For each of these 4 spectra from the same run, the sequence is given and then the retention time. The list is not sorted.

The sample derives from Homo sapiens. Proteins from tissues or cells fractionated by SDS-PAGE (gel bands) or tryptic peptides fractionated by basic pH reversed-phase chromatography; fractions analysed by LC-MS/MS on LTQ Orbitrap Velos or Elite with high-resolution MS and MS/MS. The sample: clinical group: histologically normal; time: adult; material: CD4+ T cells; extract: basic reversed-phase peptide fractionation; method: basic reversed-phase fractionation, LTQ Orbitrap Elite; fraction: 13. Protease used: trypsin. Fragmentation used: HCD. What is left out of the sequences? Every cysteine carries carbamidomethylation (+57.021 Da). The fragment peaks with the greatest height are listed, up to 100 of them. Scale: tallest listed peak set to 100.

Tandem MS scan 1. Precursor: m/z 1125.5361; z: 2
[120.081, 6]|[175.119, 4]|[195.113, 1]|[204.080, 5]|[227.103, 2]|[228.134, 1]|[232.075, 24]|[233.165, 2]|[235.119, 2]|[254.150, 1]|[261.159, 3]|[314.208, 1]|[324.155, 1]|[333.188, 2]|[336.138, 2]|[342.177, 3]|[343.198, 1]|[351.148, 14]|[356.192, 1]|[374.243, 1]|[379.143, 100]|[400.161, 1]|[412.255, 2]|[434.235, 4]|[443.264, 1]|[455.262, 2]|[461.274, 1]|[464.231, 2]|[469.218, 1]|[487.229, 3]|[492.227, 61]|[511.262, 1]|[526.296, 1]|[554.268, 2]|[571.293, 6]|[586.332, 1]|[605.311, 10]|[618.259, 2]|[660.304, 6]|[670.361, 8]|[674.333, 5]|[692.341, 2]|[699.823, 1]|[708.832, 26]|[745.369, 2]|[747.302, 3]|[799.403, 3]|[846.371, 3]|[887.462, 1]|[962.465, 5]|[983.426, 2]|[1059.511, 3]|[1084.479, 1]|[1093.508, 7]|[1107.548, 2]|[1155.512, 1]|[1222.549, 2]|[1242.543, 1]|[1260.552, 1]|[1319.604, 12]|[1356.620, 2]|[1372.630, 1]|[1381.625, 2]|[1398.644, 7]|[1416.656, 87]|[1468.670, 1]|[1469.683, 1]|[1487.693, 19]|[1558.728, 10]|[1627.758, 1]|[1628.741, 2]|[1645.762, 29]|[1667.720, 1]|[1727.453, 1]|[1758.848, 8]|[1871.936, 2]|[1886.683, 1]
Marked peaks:
120.081,imm F
175.119,y1
195.113,int PP
204.080,a2
227.103,int PE
232.075,b2
233.165,int FL-CO
261.159,int FL
314.208,int LIS
324.155,int PPE
333.188,y3
343.198,int ISAA
351.148,a3
374.243,int FLI
379.143,b3
434.235,y4
461.274,int FLIS
464.231,a4
492.227,b4
554.268,y5-NH3
571.293,y5
605.311,b5
618.259,int PPEMY
660.304,y11 2+
670.361,y6
674.333,b6-H2O
692.341,b6
699.823,y12-H2O 2+
708.832,y12 2+
745.369,b7-H2O
747.302,int PPEMYE
799.403,y7
962.465,y8
1093.508,y9
1222.549,y10
1319.604,y11
1398.644,y12-H2O
1416.656,y12
1469.683,y13-H2O
1487.693,y13
1558.728,y14
1627.758,y15-H2O
1628.741,y15-NH3
1645.762,y15
1758.848,y16
1871.936,y17
Top candidate: [Carbamyl]-GMFLISAAPPEMYEVHTASR (firm, 99%)
Retention time: 69.1 min

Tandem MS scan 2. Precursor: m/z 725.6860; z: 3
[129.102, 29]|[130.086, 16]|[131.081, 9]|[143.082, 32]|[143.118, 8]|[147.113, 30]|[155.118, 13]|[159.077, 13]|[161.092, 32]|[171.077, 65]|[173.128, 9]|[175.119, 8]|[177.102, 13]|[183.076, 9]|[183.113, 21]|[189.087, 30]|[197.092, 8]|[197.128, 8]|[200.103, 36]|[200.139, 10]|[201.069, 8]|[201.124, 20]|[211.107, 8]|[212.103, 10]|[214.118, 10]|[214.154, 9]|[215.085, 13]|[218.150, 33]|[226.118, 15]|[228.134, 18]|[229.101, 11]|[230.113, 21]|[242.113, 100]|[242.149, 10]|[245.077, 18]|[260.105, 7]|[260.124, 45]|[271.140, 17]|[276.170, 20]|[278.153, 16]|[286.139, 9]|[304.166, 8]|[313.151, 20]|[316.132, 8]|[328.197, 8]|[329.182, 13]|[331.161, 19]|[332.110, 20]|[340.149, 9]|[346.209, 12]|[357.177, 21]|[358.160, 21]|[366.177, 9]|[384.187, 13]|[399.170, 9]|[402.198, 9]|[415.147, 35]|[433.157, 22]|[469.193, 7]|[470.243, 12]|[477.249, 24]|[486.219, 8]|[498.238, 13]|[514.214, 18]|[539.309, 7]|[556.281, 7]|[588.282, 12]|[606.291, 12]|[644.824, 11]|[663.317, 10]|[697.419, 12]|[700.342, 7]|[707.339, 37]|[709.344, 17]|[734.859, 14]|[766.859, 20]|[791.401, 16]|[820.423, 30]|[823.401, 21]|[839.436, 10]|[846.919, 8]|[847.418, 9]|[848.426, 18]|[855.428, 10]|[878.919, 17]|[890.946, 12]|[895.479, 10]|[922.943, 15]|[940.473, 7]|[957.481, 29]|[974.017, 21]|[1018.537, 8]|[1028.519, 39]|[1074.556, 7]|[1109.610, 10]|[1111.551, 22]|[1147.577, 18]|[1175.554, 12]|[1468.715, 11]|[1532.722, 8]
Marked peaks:
129.102,y1-H2O
130.086,y1-NH3
131.081,int SA-CO
143.082,int AA
147.113,y1
159.077,int SA
161.092,a2
171.077,b2-H2O
189.087,b2
200.103,int AQ
200.139,y2-H2O
201.124,y2-NH3
212.103,int SAA-H2O
214.118,int AAA
214.154,int QL-CO
218.150,y2
230.113,int SAA
242.113,b3-H2O
242.149,int QL
245.077,int DE
260.105,int MQ
260.124,b3
271.140,int AAQ
313.151,b4-H2O
328.197,y3-H2O
329.182,y3-NH3
331.161,b4
340.149,int LDE-H2O
346.209,y3
357.177,int QLD
358.160,int LDE
384.187,b5-H2O
402.198,b5
470.243,y8-H2O 2+
477.249,y4
486.219,int QLDE
556.281,y10-CH4SO 2+
588.282,y10 2+
606.291,y5
644.824,y11 2+
700.342,y12-H2O 2+
707.339,y6
709.344,y12 2+
734.859,b14 2+
766.859,y13 2+
791.401,y14-CH4SO 2+
820.423,y7
823.401,y14 2+
878.919,y15-NH3 2+
890.946,y16-CH4SO 2+
922.943,y16 2+
957.481,y8
1028.519,y9
1111.551,y10-CH4SO
1175.554,y10
1468.715,b14
1532.722,y13
Top candidate: TSAAAQLDELM[Oxidation]AHLTEMQAK (firm, 99%)
Retention time: 60.1 min

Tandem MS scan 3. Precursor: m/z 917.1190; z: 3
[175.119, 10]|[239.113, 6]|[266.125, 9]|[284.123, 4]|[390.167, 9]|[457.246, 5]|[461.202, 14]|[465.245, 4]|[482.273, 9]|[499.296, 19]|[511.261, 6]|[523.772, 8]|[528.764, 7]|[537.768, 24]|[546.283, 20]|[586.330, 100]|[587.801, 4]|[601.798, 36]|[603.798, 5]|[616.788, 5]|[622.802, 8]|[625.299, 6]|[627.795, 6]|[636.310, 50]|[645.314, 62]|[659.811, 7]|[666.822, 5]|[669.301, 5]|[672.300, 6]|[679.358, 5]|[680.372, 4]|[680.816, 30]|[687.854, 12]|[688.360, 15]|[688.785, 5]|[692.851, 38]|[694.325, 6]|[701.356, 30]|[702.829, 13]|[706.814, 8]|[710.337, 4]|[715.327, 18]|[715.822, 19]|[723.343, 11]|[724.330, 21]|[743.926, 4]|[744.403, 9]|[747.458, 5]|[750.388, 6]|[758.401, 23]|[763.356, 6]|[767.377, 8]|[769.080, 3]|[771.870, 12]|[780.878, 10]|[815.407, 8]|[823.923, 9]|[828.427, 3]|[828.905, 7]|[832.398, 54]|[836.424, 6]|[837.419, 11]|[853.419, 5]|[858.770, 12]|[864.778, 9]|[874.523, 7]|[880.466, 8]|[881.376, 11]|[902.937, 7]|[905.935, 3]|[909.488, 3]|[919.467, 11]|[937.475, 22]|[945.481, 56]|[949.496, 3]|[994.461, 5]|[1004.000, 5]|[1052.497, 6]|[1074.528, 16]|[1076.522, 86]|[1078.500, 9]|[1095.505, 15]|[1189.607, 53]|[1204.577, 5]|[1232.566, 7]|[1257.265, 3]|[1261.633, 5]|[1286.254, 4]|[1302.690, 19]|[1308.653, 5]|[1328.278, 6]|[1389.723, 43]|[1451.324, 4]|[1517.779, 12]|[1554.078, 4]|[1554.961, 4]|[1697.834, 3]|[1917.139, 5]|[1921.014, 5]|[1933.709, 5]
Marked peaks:
175.119,y1
239.113,int TH
266.125,int HQ
284.123,int PGE
482.273,y4-NH3
499.296,y4
511.261,int PGEAR
586.330,y5
616.788,b11 2+
669.301,b6
672.300,b12-NH3 2+
680.816,b12 2+
701.356,y6
715.327,b13-H2O 2+
715.822,b13-NH3 2+
724.330,b13 2+
750.388,y13-H2O 2+
771.870,b14-H2O 2+
780.878,b14 2+
828.905,b15-NH3 2+
832.398,y7
837.419,b15 2+
881.376,b8
902.937,b16 2+
945.481,y8
994.461,b9
1076.522,y9
1095.505,b10
1189.607,y10
1204.577,a11
1232.566,b11
1302.690,y11
1389.723,y12
1517.779,y13
Top candidate: [Carbamyl]-DPGEARPDITHQSLLMLMDSPLNR (firm, 99%)
Retention time: 67.9 min

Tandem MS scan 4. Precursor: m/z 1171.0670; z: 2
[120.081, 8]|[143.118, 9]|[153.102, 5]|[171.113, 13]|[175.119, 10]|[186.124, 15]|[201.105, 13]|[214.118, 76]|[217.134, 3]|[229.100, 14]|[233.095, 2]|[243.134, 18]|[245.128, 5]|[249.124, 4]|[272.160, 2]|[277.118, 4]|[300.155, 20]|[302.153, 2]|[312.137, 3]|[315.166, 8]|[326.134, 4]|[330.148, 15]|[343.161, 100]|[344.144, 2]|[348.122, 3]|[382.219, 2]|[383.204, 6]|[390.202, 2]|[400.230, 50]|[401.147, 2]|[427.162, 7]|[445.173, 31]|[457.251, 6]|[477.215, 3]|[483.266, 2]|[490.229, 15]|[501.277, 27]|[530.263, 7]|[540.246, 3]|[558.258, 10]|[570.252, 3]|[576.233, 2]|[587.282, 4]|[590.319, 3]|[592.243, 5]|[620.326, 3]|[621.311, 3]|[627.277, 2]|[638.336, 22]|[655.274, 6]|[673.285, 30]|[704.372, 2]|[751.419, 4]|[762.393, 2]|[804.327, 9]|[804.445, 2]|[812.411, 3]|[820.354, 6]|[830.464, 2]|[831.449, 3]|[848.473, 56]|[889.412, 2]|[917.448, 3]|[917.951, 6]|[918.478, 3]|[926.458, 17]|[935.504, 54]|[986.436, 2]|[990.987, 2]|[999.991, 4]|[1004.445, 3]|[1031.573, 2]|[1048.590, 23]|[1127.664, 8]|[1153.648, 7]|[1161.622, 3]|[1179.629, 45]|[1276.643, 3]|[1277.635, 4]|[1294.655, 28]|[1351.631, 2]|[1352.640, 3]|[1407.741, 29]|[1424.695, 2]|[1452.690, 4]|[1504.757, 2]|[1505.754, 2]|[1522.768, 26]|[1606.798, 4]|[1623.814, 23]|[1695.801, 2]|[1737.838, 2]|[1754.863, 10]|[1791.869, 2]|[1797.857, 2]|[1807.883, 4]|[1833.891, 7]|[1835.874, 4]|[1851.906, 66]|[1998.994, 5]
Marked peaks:
120.081,imm F
175.119,y1
186.124,a2
201.105,int PM-CO
214.118,b2
217.134,int FP-CO
229.100,int PM
233.095,int MT
243.134,int LE
245.128,int FP
249.124,int EF-CO
277.118,int EF
312.137,int PMT-H2O
315.166,a3
330.148,int PMT
343.161,b3
344.144,int DLD
348.122,int MTD
382.219,y3-H2O
383.204,y3-NH3
390.202,int LEF
400.230,y3
445.173,int PMTD
477.215,int FPMT
483.266,y4-H2O
490.229,b4
501.277,y4
558.258,int PMTDL
587.282,b5
590.319,y10 2+
620.326,y5-H2O
621.311,y5-NH3
638.336,y5
673.285,int PMTDLD
704.372,y12 2+
751.419,y6
812.411,y14 2+
830.464,y7-H2O
831.449,y7-NH3
848.473,y7
917.448,y16-H2O 2+
917.951,y16-NH3 2+
918.478,y8-NH3
926.458,y16 2+
935.504,y8
990.987,y17-H2O 2+
999.991,y17 2+
1048.590,y9
1161.622,y10-H2O
1179.629,y10
1276.643,y11-H2O
1277.635,y11-NH3
1294.655,y11
1407.741,y12
1504.757,y13-H2O
1505.754,y13-H2O 13C
1522.768,y13
1606.798,y14-NH3
1623.814,y14
1737.838,y15-NH3
1754.863,y15
1833.891,y16-H2O
1851.906,y16
Top candidate: [Carbamyl]-GLEFPMTDLDMLSPIHTPQR (firm, 99%)
Retention time: 75.8 min